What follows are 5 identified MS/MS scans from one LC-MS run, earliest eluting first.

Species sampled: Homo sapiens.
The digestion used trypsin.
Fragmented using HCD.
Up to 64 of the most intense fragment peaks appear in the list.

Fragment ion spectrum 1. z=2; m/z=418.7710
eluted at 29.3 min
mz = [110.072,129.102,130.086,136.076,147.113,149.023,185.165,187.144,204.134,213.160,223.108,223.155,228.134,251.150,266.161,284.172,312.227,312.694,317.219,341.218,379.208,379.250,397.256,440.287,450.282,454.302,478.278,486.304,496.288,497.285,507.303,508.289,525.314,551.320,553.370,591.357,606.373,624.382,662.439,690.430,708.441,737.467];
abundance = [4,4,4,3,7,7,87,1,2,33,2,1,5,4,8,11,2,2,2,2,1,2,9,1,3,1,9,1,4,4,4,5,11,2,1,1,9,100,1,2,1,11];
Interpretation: VIVQLHK, probability 0.99
Modifications: none; Molecular formula: C39H69N11O9; Calculated mass: 835.5280 Da
Interpreted peaks:
| m/z | ion |
|---|---|
| 147.113 | y1 |
| 284.172 | y2 |
| 397.256 | y3 |
| 525.314 | y4 |
| 624.382 | y5 |
| 312.694 | y5^2 |
| 737.467 | y6 |
| 213.160 | b2 |
| 312.227 | b3 |
| 440.287 | b4 |
| 553.370 | b5 |
| 690.430 | b6 |
| 129.102 | y1-18 |
| 130.086 | y1-17 |
| 266.161 | y2-18 |
| 507.303 | y4-18 |
| 508.289 | y4-17 |
| 185.165 | a2 |
| 662.439 | a6 |
| 223.155 | int(LH-28) |
| 228.134 | int(VQ) |
| 251.150 | int(LH) |
| 341.218 | int(IVQ) |
| 379.208 | int(QLH) |
| 454.302 | int(IVQL) |
| 478.278 | int(VQLH) |
| 110.072 | imm. H |

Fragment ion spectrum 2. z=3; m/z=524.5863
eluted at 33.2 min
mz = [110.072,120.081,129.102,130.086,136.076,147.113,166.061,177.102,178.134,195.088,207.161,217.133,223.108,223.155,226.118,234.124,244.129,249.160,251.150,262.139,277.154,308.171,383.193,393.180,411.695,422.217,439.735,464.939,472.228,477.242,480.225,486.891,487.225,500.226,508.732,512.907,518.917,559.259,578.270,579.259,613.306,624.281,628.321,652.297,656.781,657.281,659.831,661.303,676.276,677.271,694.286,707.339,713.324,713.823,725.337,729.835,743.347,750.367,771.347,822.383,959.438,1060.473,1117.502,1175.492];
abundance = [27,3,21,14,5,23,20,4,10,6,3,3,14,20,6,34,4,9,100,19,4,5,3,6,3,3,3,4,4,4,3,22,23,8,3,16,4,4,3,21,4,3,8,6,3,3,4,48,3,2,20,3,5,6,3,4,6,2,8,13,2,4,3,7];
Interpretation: LHGFTGHKDWMDK, probability 0.99
Modifications: none; Molecular formula: C71H102N20O19S; Calculated mass: 1570.7351 Da
Interpreted peaks:
| m/z | ion |
|---|---|
| 147.113 | y1 |
| 262.139 | y2 |
| 393.180 | y3 |
| 579.259 | y4 |
| 694.286 | y5 |
| 822.383 | y6 |
| 411.695 | y6^2 |
| 959.438 | y7 |
| 480.225 | y7^2 |
| 508.732 | y8^2 |
| 1117.502 | y9 |
| 559.259 | y9^2 |
| 661.303 | y11^2 |
| 729.835 | y12^2 |
| 486.891 | y12^3 |
| 251.150 | b2 |
| 308.171 | b3 |
| 613.306 | b6 |
| 750.367 | b7 |
| 439.735 | b8^2 |
| 713.324 | b12^2 |
| 129.102 | y1-18 |
| 130.086 | y1-17 |
| 244.129 | y2-18 |
| 676.276 | y5-18 |
| 500.226 | y8-17^2 |
| 624.281 | y10-17^2 |
| 652.297 | y11-18^2 |
| 223.155 | a2 |
| 195.088 | int(HG) |
| 110.072 | imm. H |
| 120.081 | imm. F |
| 487.225 | y12^3+i |
| 713.823 | b12^2+i |

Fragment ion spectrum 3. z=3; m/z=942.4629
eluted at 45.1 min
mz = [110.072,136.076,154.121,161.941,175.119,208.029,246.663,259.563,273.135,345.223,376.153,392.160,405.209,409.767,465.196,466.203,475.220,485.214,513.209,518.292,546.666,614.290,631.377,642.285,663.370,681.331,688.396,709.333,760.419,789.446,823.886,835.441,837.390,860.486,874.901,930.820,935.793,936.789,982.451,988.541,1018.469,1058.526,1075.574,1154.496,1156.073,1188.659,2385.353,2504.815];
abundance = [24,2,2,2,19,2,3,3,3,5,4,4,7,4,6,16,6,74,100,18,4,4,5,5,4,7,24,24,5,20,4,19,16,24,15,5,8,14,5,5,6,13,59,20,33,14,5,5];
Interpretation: Q(+0.98)TYHPVGAWDSKEHLSQATGILTER, probability 0.95
Modifications: deamidation on Q1; Molecular formula: C124H189N35O41; Calculated mass: 2824.3780 Da
Interpreted peaks:
| m/z | ion |
|---|---|
| 175.119 | y1 |
| 405.209 | y3 |
| 518.292 | y4 |
| 631.377 | y5 |
| 688.396 | y6 |
| 789.446 | y7 |
| 860.486 | y8 |
| 988.541 | y9 |
| 1075.574 | y10 |
| 1188.659 | y11 |
| 835.441 | y15^2 |
| 376.153 | b3-18 |
| 513.209 | b4-18 |
| 709.333 | b6-18 |
| 837.390 | b8-18 |
| 936.789 | prec-17^3 |
| 110.072 | imm. H |
| 136.076 | imm. Y |

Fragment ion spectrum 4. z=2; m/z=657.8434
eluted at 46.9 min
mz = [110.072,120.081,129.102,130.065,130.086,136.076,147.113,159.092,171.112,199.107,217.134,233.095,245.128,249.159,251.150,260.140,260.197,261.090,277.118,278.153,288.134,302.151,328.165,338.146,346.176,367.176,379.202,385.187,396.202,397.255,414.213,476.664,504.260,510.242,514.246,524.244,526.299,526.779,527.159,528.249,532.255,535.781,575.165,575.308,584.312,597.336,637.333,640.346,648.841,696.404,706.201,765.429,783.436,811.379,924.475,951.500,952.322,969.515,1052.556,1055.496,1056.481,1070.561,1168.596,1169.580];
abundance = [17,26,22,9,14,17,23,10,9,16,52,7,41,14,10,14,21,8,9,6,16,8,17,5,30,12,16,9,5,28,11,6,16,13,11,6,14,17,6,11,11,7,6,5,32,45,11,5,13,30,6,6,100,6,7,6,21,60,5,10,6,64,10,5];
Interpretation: FPTWSVAQ(+0.98)HLK, probability 0.99
Modifications: deamidation on Q8; Molecular formula: C63H91N15O16; Calculated mass: 1313.6768 Da
Interpreted peaks:
| m/z | ion |
|---|---|
| 147.113 | y1 |
| 260.197 | y2 |
| 397.255 | y3 |
| 526.299 | y4 |
| 597.336 | y5 |
| 696.404 | y6 |
| 783.436 | y7 |
| 969.515 | y8 |
| 1070.561 | y9 |
| 535.781 | y9^2 |
| 584.312 | y10^2 |
| 245.128 | b2 |
| 346.176 | b3 |
| 532.255 | b4 |
| 1055.496 | b9 |
| 528.249 | b9^2 |
| 129.102 | y1-18 |
| 130.086 | y1-17 |
| 765.429 | y7-18 |
| 951.500 | y8-18 |
| 1052.556 | y9-18 |
| 526.779 | y9-18^2 |
| 575.308 | y10-18^2 |
| 328.165 | b3-18 |
| 514.246 | b4-18 |
| 217.134 | a2 |
| 504.260 | a4 |
| 648.841 | prec-18^2 |
| 171.112 | int(VA) |
| 199.107 | int(PT) |
| 251.150 | int(HL) |
| 260.140 | int(TW-28) |
| 288.134 | int(TW) |
| 338.146 | int(AQ(+0.98)H) |
| 367.176 | int(PTW-18) |
| 385.187 | int(PTW) |
| 110.072 | imm. H |
| 120.081 | imm. F |
| 159.092 | imm. W |

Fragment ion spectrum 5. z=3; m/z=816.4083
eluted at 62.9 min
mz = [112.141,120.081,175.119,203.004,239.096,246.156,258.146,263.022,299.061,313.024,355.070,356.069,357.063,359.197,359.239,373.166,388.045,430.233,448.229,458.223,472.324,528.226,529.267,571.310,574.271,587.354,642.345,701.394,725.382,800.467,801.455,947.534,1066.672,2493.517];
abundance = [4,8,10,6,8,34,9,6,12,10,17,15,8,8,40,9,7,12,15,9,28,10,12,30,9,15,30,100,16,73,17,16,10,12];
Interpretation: SGIEAIATPSDIDNDFVNDIIAR picked at isotope +1, probability 0.90
Modifications: none; Molecular formula: C105H168N28O39; Calculated mass: 2445.2023 Da
Interpreted peaks:
| m/z | ion |
|---|---|
| 175.119 | y1 |
| 246.156 | y2 |
| 359.239 | y3 |
| 472.324 | y4 |
| 587.354 | y5 |
| 701.394 | y6 |
| 800.467 | y7 |
| 947.534 | y8 |
| 258.146 | b3 |
| 458.223 | b5 |
| 571.310 | b6 |
| 642.345 | b7 |
| 725.382 | b8-18 |
| 430.233 | a5 |
| 120.081 | imm. F |